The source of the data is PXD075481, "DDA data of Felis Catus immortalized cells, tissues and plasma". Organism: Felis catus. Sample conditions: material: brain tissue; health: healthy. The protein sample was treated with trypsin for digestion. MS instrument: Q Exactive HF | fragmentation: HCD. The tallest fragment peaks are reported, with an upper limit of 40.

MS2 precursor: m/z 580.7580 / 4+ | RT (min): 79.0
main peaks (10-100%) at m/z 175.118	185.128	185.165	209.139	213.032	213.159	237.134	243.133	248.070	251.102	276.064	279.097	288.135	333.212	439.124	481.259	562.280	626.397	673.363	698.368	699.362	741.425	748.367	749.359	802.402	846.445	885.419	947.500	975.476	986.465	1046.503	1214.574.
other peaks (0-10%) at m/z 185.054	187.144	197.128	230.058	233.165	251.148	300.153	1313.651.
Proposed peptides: {"SC[Carbamidomethyl]C[Carbamidomethyl]DYALHVDITHWNDSVK": "90%"}
Elemental formula: C99H146N28O33S2; Monoisotopic mass: 2319.0049 Da; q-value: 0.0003; Source protein: Amidohydrolase-related domain-containing protein (DPYSL3, A0ABI7Z0G8); Position in protein: 248-266; Organism: Felis catus; Stretches of unproven order: S1-C2, C3-H8, D10-I11, N15-D16, S17-K19
Annotation:
748.367 → y6
248.070 → b2
562.280 → y5
1214.574 → y10
885.419 → y7
333.212 → y3
986.465 → y8
1313.651 → y11
230.058 → b2-18